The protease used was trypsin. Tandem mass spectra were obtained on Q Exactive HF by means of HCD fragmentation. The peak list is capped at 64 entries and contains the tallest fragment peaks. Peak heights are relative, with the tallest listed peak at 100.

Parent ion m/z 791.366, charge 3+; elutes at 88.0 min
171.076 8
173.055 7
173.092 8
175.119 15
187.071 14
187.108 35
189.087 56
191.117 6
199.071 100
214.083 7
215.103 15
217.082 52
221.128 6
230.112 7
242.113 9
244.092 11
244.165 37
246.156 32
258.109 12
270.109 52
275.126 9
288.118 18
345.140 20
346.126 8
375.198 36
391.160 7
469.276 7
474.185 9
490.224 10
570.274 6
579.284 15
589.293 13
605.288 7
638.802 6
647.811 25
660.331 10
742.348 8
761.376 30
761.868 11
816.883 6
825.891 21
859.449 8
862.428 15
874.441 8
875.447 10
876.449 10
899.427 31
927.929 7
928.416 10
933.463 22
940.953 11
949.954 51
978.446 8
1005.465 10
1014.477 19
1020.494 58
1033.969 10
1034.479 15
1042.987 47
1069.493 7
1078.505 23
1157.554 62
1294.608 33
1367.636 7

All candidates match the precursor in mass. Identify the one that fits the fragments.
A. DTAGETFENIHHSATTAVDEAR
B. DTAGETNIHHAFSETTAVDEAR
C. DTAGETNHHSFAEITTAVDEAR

DTAGETFENIHHSATTAVDEAR, choice A. b and y ions matched to peaks: 24 for A, 17 for B and 17 for C.

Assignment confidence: almost certain
Peak assignments:
| m/z | ion |
|---|---|
| 173.09 | int. TA |
| 175.12 | y1 |
| 187.07 | int. GE |
| 187.11 | int. VD-CO |
| 189.09 | a2 |
| 199.07 | b2-H2O |
| 215.10 | int. VD |
| 217.08 | b2 |
| 230.11 | int. TAG |
| 244.09 | int. EN |
| 246.16 | y2 |
| 258.11 | int. AGE |
| 270.11 | b3-H2O |
| 275.13 | int. HH |
| 288.12 | b3 |
| 345.14 | b4 |
| 375.20 | y3 |
| 391.16 | int. FEN |
| 474.19 | b5 |
| 490.22 | y4 |
| 570.27 | y11-H2O^2+ |
| 579.28 | y11^2+ |
| 589.29 | y5 |
| 638.80 | y12-H2O^2+ |
| 647.81 | y12^2+ |
| 660.33 | y6 |
| 761.38 | y7 |
| 816.88 | y15-H2O^2+ |
| 825.89 | y15^2+ |
| 862.43 | y8 |
| 899.43 | y16^2+ |
| 933.46 | y9 |
| 940.95 | y17-H2O^2+ |
| 949.95 | y17^2+ |
| 1005.47 | y18-H2O^2+ |
| 1014.48 | y18^2+ |
| 1020.49 | y10 |
| 1033.97 | y19-H2O^2+ |
| 1034.48 | y19-NH3^2+ |
| 1042.99 | y19^2+ |
| 1069.49 | y20-H2O^2+ |
| 1078.51 | y20^2+ |
| 1157.55 | y11 |
| 1294.61 | y12 |